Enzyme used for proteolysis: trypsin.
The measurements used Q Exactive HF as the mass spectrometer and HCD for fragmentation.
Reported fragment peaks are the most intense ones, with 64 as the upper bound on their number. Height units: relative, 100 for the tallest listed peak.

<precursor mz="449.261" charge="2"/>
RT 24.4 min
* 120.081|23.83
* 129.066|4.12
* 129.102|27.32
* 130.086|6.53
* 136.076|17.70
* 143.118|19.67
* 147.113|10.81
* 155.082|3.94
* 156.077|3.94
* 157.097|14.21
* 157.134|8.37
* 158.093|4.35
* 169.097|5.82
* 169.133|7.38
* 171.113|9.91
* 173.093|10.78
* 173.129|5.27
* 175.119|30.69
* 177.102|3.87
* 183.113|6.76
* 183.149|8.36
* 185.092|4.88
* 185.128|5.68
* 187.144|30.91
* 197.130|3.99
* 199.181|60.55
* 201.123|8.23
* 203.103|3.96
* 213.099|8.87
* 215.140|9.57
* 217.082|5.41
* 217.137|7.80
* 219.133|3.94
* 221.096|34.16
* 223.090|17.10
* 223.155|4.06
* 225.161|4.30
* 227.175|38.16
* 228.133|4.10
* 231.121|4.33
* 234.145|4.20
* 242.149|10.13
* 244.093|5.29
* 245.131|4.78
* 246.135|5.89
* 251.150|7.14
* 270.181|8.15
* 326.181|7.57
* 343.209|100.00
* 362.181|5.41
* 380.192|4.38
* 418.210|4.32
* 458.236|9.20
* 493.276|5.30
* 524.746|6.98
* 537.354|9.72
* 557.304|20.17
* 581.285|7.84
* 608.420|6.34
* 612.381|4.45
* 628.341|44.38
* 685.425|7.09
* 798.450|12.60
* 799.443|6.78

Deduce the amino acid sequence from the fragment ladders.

The precursor ion (m/z 449.261, charge 2+) has a neutral mass of 896.507 Da.

The y series goes from the C-terminus, and its starting value is water plus a proton (19.018):
y1 175.119: +156.101 = R
y3 343.209: +168.090 = a mass that would fit A + P
y4 458.236: +115.027 = D
y5 557.304: +99.068 = V
y6 628.341: +71.037 = A
y8 798.450: +170.109 = a mass that would fit A + V, or G + L/I
Gap from the last y ion to MH+: 99.06 = V

b series, reading in from the N-terminus, initial value a proton (1.007):
b? 157.097: +156.090 = a mass that would fit R, or G + V
b? 270.181: +113.084 = L/I

Between the cleavages of b 157.097 and y 798.450, by the precursor mass: 57.02 = G

These singly charged ions give only part of the sequence: VGLAVD(168.090 Da)R. Leu and Ile weigh the same, so both are written L.

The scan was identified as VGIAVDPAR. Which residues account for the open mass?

The gap of 168.090 is PA, calculated 168.090.
Its calculated mass is 896.508 Da, and the precursor gives 896.507.

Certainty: very high, 99%
Peaks accounted for: a2 = 129.102 | b2 = 157.097 | y1-NH3 = 158.093 | y1 = 175.119 | GIA internal = 242.149 | b3 = 270.181 | y3-NH3 = 326.181 | y3 = 343.209 | y4 = 458.236 | y5 = 557.304 | y6 = 628.341 | y8 = 798.450